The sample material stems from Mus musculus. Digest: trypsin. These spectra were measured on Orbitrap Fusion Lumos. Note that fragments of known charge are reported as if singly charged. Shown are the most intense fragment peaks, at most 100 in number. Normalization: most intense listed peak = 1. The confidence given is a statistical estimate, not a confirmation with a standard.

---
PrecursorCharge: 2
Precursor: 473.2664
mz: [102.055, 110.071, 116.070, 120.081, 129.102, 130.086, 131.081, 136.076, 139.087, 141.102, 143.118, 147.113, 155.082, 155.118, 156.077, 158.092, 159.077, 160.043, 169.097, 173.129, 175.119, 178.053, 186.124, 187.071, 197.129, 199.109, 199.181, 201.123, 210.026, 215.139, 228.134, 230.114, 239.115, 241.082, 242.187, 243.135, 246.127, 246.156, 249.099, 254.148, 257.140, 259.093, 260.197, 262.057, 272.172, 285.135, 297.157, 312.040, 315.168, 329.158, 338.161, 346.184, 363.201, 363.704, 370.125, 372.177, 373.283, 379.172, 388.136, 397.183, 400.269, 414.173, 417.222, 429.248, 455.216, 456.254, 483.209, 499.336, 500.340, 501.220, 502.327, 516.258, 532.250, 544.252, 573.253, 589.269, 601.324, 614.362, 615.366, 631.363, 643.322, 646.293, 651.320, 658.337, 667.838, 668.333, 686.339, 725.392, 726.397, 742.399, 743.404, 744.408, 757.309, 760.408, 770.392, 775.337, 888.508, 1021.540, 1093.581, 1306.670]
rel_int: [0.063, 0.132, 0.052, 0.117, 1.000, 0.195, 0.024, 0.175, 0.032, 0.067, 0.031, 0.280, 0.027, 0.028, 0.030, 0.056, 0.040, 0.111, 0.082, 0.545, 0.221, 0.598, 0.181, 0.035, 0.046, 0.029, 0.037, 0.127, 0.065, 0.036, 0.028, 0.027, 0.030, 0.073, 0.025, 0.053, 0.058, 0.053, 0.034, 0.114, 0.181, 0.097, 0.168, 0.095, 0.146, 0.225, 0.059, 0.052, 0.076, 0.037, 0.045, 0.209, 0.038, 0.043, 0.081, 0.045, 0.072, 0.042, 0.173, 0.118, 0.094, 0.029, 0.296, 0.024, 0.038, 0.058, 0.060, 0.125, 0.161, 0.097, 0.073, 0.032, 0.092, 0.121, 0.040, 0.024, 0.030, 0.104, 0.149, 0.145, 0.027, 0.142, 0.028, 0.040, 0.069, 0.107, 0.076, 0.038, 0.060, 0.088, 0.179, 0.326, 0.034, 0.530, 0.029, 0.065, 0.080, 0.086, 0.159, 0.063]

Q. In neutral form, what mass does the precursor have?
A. By the relation M = (m/z − 1.00728) × 2, M is 944.518 Da.

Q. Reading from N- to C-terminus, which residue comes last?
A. Lysine, written K.

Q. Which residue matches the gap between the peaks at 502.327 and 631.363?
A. A gap of 129.036 fits glutamate (E), residue mass 129.043.

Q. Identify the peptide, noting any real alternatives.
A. GKEEELLK [0.99]

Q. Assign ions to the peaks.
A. [(147.11, "y1"), (260.20, "y2"), (373.28, "y3"), (502.33, "y4"), (631.36, "y5"), (760.41, "y6"), (888.51, "y7"), (186.12, "b2"), (315.17, "b3"), (573.25, "b5"), (686.34, "b6"), (129.10, "y1-H2O"), (130.09, "y1-NH3"), (242.19, "y2-H2O"), (742.40, "y6-H2O"), (169.10, "b2-NH3"), (297.16, "b3-H2O"), (668.33, "b6-H2O"), (370.13, "int EEE-H2O"), (372.18, "int EEL"), (388.14, "int EEE"), (501.22, "int EEEL"), (102.06, "immonium E")]

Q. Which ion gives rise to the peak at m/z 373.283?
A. The signal at m/z 373.283 corresponds to y3, namely the last 3 residues (LLK), charge 1+.